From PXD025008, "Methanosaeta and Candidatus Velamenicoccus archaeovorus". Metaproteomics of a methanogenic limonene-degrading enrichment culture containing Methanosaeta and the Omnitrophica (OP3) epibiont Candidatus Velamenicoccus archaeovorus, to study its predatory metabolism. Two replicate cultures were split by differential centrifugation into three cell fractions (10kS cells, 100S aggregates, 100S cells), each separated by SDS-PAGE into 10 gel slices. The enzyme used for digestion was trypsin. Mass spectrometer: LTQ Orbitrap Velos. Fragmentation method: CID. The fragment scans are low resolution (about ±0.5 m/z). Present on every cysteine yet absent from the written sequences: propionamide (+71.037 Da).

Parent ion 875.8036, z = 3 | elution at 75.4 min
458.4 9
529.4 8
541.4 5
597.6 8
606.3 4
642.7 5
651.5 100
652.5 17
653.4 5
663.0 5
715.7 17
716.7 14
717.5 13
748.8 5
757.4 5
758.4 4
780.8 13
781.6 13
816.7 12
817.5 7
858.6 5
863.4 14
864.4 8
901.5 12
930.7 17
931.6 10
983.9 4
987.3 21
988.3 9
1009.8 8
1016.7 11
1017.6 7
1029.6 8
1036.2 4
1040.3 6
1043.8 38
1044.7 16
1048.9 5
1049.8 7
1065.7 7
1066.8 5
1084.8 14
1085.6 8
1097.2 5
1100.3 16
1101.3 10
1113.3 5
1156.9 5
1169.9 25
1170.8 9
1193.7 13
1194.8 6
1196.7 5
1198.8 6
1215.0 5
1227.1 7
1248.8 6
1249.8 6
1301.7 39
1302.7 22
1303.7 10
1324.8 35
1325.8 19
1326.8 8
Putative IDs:
1. KTPDLIILDIAMPGMDGSEVAGILR, probability 99%
Modified residues: none | Formula: C115H197N29O36S2 | Theoretical neutral mass: 2624.3917 Da | Matched intensity: 47% | Cleavages seen: 11 of 24 | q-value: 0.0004 | Residues the ladder does not order: K1-T2, P3-L5, I6-A11, P13-M15, G17-S18, E19-V20, L24-R25
Fragment annotation:
458.4 9 y4
529.4 8 y5
541.4 5 n/a
597.6 8 b11²⁺
606.3 4 n/a
642.7 5 n/a
651.5 100 y13²⁺
652.5 17 n/a
653.4 5 n/a
663.0 5 b12²⁺
715.7 17 n/a
716.7 14 n/a
717.5 13 n/a
748.8 5 n/a
757.4 5 y7
758.4 4 n/a
780.8 13 n/a
781.6 13 n/a
816.7 12 n/a
817.5 7 n/a
858.6 5 n/a
863.4 14 b16²⁺
864.4 8 n/a
901.5 12 y9
930.7 17 n/a
931.6 10 n/a
983.9 4 n/a
987.3 21 n/a
988.3 9 n/a
1009.8 8 n/a
1016.7 11 y10
1017.6 7 y10+i
1029.6 8 n/a
1036.2 4 y20²⁺
1040.3 6 n/a
1043.8 38 n/a
1044.7 16 n/a
1048.9 5 n/a
1049.8 7 n/a
1065.7 7 n/a
1066.8 5 n/a
1084.8 14 b21²⁺
1085.6 8 n/a
1097.2 5 n/a
1100.3 16 n/a
1101.3 10 n/a
1113.3 5 b22²⁺
1156.9 5 n/a
1169.9 25 b23²⁺
1170.8 9 n/a
1193.7 13 b11
1194.8 6 b11+i
1196.7 5 n/a
1198.8 6 y23²⁺
1215.0 5 n/a
1227.1 7 n/a
1248.8 6 n/a
1249.8 6 n/a
1301.7 39 y13
1302.7 22 y13+i
1303.7 10 n/a
1324.8 35 b12
1325.8 19 b12+i
1326.8 8 n/a